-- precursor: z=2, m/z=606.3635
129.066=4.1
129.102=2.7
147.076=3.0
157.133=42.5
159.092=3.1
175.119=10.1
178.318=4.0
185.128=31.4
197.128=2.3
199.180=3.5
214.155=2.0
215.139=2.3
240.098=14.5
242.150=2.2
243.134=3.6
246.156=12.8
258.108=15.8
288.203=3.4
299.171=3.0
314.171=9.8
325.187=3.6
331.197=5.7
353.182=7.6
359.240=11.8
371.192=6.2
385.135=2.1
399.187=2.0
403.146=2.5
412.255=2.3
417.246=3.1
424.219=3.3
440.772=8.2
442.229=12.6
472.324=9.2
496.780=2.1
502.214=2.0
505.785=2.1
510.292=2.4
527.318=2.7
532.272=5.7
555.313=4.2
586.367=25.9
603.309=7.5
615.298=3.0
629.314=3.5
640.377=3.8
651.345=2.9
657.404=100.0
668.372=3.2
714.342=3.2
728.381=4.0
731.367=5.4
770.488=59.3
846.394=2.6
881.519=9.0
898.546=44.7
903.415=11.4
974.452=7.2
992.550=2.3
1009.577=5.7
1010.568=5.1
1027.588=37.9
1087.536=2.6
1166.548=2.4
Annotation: y1 175.119, y2 246.156, y3 359.240, y4 472.324, y5 586.367, y6 657.404, y7 770.488, y8 898.546, y9 1027.588, b2 185.128, b3 314.171, b4 442.229, b5 555.313, y6-NH3 640.377, y8-NH3 881.519, y9-H2O 1009.577, y9-NH3 1010.568, y9-NH3++ 505.785, b4-H2O 424.219, a2 157.133, a5 527.318, int QI-CO 214.155, int LE-CO 215.139, int EQ-H2O 240.098, int QI 242.150, int LE 243.134, int EQ 258.108, int IAN 299.171, int LEQ-H2O 353.182, int LEQ 371.192, int IANL 412.255
Proposed sequence: ALEQIANLIAR 0.90
Mods: none
Formula: C53H94N16O16
Backbone bonds with an ion: 9 of 10
Neutral mass: 1210.712 Da

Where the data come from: Sample conditions: organism: Homo sapiens; method: Orbitrap Fusion Lumos, trypsin digest, EThcD. The peptides result from digestion with trypsin. Fragmentation was done with HCD.